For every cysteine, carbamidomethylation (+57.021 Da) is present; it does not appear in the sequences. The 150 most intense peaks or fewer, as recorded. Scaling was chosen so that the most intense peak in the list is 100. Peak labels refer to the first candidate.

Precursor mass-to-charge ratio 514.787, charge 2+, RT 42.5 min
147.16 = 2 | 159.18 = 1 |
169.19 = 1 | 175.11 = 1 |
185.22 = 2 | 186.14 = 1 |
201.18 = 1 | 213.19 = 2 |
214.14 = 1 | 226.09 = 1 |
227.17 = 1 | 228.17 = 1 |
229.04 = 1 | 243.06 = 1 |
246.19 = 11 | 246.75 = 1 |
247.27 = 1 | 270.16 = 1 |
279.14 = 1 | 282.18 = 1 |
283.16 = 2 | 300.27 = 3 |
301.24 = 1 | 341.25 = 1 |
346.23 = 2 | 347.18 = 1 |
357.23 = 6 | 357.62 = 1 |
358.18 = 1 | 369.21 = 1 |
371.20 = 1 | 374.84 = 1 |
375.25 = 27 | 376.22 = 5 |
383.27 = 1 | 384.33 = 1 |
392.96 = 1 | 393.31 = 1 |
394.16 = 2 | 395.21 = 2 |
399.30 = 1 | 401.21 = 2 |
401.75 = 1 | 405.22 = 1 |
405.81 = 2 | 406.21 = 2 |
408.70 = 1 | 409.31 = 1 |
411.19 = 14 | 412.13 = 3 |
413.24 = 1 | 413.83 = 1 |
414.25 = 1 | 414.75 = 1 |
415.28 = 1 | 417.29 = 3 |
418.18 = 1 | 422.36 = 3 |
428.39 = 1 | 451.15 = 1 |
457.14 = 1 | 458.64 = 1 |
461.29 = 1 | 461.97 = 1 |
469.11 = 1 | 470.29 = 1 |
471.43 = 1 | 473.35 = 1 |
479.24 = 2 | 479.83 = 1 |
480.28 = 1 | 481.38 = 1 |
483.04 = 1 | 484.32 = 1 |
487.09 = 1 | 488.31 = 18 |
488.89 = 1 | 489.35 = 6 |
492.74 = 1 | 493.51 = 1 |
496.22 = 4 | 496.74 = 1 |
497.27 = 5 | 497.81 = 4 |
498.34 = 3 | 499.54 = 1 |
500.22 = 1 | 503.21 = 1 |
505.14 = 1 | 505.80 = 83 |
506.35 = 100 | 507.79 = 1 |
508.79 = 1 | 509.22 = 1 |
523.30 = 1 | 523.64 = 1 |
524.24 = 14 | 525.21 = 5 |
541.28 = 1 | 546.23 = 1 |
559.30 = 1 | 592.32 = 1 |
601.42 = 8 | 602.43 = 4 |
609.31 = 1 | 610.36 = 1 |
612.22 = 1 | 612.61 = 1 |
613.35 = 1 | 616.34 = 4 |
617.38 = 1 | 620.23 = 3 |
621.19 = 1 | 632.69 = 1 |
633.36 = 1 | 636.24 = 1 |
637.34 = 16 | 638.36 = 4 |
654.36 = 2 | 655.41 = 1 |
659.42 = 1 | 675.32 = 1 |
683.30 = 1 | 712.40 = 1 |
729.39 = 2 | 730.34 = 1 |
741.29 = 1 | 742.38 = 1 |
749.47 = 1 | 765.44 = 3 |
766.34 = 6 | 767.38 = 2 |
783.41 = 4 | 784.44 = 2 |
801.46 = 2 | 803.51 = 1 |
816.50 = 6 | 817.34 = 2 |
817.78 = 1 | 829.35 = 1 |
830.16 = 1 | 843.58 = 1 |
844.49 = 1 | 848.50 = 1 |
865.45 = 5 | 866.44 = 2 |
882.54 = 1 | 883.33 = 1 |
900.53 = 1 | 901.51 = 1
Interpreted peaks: 246.19 -> y2, 375.25 -> y3, 488.31 -> y4, 601.42 -> y5, 422.36 -> y7++, 300.27 -> b3, 654.36 -> b6, 783.41 -> b7, 357.23 -> y3-H2O, 411.19 -> b4-NH3, 524.24 -> b5-NH3, 637.34 -> b6-NH3, 765.44 -> b7-H2O, 766.34 -> b7-NH3, 865.45 -> b8-NH3, 505.80 -> precursor-H2O++, 376.22 -> y3 M+1, 412.13 -> b4-NH3 M+1, 525.21 -> b5-NH3 M+1, 602.43 -> y5 M+1, 638.36 -> b6-NH3 M+1, 655.41 -> b6 M+1, 767.38 -> b7-NH3 M+1, 784.44 -> b7 M+1, 866.44 -> b8-NH3 M+1
Assignment: QGNQLIEVK
Posterior probability: 99%
Formula: C44H77N13O15 | Theoretical neutral mass: 1027.5662 Da | Cleavages seen: 6 of 8 | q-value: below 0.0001 | Protein match: Acetyl-CoA carboxylase (AB1Y20_014521, A0AB34IBJ9) | Order not shown by the fragments: Q1-G2, V8-K9

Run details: The biological source of the sample is Prymnesium parvum. Experimental condition: strain: 12B1; material: lyophilized cell pellet; extract: tryptic peptides (urea/SDS lysate). The proteins had been digested by trypsin. Acquisition: CID on Orbitrap Fusion. Fragments were measured at unit resolution, so match them within 0.5 m/z.